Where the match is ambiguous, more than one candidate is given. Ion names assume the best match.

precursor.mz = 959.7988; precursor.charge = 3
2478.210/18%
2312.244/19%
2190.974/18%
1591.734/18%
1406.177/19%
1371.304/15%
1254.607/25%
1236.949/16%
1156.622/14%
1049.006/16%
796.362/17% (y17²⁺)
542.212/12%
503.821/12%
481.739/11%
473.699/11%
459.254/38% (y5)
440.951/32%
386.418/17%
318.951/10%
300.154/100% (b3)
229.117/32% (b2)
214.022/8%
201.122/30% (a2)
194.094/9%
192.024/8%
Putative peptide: DLAAPTDVFIDKPPTGESSTM(ox)SAAPGTGK
Confidence in the match: low
Measured neutral mass: 2876.375 Da

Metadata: The sample originates from Arabidopsis thaliana. Sample details: strain: Col-0; extract: anti-YFP co-immunoprecipitate. Protease used: trypsin. The spectra were recorded on Q Exactive. Charge deconvolution was applied to those fragments whose charge was readable.